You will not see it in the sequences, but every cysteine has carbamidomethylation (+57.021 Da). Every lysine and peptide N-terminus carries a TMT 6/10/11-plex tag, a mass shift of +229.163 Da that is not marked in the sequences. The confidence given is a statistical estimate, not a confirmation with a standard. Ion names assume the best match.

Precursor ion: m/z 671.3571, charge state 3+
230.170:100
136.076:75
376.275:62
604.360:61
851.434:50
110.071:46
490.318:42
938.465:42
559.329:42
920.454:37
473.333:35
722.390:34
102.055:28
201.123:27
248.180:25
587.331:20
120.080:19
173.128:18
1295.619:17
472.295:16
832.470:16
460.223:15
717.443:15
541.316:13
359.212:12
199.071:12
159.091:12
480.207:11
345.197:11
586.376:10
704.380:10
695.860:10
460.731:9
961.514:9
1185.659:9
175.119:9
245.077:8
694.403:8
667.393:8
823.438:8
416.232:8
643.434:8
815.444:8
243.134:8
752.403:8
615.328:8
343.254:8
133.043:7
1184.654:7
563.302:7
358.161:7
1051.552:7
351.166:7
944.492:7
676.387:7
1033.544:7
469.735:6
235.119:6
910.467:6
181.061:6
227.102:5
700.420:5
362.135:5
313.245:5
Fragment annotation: y1 at 376.28 | y2 at 490.32 | y3 at 604.36 | y4 at 717.44 | y5 at 832.47 | y6 at 961.51 | b1 at 359.21 | b2 at 472.30 | b3 at 559.33 | b4 at 722.39 | b5 at 851.43 | b6 at 938.47 | b7 at 1051.55 | b9 at 1295.62 | y3-NH3 at 587.33 | y4-NH3 at 700.42 | y5-NH3 at 815.44 | y6-NH3 at 944.49 | b3-H2O at 541.32 | b4-H2O at 704.38 | b6-H2O at 920.45 | b7-H2O at 1033.54 | a5 at 823.44 | a6 at 910.47 | internal LS-CO at 173.13 | internal LS at 201.12 | internal LE at 243.13 | internal ED at 245.08 | internal LED at 358.16 | imm. E at 102.06 | imm. Y at 136.08 | intact tag at 230.17
Best candidate: ELSYESLEDLNNK
Est. probability: 99%
PTMs: only the fixed ones; Formula: C82[13C]8H144N18[15N]2O31; Explained intensity: 70%; Cleavages seen: 12 of 12; Order not shown by the fragments: none

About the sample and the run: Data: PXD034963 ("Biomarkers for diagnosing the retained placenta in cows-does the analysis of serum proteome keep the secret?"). The sample analysed here came from Bos taurus. Recorded for this sample: material: serum; time: 12-24 h after calving; mixed groups: retained placenta and physiologic puerperium samples plus pooled internal standard. Digestion protease: trypsin. Instrument of acquisition: Q Exactive.